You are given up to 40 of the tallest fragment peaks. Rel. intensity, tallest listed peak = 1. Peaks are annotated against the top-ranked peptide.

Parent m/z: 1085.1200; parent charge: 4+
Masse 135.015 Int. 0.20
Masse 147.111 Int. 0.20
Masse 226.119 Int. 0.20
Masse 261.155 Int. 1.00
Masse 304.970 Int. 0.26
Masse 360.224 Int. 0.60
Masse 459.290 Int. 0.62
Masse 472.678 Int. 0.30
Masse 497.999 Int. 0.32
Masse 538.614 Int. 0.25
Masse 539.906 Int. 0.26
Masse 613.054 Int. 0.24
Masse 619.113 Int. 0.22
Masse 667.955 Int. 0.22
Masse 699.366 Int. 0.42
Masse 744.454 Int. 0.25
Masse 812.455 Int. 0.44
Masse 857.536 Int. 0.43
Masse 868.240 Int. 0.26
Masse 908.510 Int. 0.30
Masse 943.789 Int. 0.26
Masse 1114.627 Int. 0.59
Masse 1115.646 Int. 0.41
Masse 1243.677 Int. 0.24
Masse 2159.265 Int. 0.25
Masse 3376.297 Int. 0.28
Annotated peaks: y2 261.155, y4 459.290, y3 360.224, y11 1114.627, b7 812.455, y8 857.536, b6 699.366, b8-NH3 908.510, y7 744.454, y12 1243.677, y1 147.111
Matches:
- ITNIQEILPVLEQVVQQGKPLLLIAEDVEGEALATLVVNK	strong, 90%
Chemical formula: C196H334N48O61
Mass error: -0.0 ppm
Explained intensity: 57%
Cleavages seen: 10 of 39
Order taken from the database: I1-E6, L8-V28, G30-A32, A34-L36

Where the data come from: The specimen is from Bacillus subtilis subsp. subtilis str. 168. Sample details: strain: 168. Protease for the digest: trypsin. Measured on Q Exactive.